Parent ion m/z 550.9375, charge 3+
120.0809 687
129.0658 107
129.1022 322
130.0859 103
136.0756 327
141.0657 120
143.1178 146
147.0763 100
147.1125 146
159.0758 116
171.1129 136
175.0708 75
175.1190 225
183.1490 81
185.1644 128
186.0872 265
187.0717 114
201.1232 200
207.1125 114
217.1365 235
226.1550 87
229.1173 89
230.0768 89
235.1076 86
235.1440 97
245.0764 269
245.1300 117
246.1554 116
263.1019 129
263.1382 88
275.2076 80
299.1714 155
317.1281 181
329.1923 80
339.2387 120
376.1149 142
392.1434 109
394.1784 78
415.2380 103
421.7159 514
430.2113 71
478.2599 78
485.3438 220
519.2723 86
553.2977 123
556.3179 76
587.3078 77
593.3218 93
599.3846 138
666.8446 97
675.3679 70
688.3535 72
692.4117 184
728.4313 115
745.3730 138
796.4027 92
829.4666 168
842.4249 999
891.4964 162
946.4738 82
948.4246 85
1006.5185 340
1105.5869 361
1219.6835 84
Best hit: YVMLPVADQDQCIR
Certainty: 90%
Theoretical neutral mass: 1649.7905 Da; Precursor mass error: +0.1 ppm; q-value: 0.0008; Protein: Haptoglobin (HP, P00738); Residues: 298-311; Organism: Homo sapiens; Measured neutral mass: 1649.791 Da; Order not fixed by the main ion series: Y1-V2, L4-V6, A7-D10, Q11-I13
Annotated peaks: 175.1190: y1, 519.2723: y4, 948.4246: y8, 263.1382: b2, 394.1784: b3, 245.1300: b2-H2O, 235.1440: a2, 136.0756: Y immonium
Looks chimeric with: LGQMIVDYENPLKK (3+), giving 147.1125: y1, 171.1129: b2, 275.2076: y2, 299.1714: b3, 430.2113: b4, 485.3438: y4, 599.3846: y5, 728.4313: y6, 891.4964: y7, 1006.5185: y8, 1105.5869: y9

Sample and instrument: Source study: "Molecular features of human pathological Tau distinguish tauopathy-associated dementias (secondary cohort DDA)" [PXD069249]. The biological source of the sample is Homo sapiens. Brain homogenised, sarkosyl-insoluble fraction isolated, FASP digestion with trypsin, C18 desalting; nanoLC (120 min gradient, C18) on Q Exactive, label-free DDA with HCD. Sample conditions: material: brain tissue, Brodmann area 39; extract: sarkosyl-insoluble fraction; clinical group: progressive supranuclear palsy. Digested with trypsin. MS/MS on Q Exactive HF, fragmentation by HCD.